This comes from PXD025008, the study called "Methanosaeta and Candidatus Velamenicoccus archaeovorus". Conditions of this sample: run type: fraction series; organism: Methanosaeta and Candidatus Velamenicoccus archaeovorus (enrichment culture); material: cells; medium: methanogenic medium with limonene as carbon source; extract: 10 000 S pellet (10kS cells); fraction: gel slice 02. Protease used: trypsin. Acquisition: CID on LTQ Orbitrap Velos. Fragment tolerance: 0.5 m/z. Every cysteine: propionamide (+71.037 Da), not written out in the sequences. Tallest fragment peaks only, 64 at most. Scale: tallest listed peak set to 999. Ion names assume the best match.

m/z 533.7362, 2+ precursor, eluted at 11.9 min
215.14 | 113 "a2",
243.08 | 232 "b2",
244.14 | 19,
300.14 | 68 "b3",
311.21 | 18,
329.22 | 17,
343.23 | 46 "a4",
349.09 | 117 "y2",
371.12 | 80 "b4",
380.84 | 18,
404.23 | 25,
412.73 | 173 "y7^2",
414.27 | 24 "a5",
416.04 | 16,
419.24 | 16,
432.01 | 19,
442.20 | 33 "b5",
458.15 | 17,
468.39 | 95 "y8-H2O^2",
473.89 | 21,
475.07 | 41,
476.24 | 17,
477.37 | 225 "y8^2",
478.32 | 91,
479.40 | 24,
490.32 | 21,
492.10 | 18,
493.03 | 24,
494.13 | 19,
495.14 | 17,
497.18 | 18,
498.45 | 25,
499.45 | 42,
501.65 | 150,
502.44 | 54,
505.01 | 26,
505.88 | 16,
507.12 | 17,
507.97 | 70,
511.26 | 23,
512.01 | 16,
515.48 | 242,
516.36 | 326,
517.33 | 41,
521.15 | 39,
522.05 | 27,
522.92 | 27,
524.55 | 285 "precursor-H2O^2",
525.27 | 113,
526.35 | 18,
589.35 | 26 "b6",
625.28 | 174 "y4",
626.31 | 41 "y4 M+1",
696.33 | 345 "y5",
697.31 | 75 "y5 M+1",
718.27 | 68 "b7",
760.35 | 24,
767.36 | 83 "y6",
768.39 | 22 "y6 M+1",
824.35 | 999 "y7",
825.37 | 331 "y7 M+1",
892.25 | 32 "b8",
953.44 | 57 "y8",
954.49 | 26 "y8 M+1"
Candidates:
- IEGAAM[+15.9949]ECR (secure, 99%)
Chemical formula: C41H71N13O16S2; Mass error: -0.4 ppm; Matched intensity: 68%; Backbone bonds with an ion: 8 of 8; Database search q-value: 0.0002; Neutral mass: 1065.458 Da; Order not fixed by the main ion series: none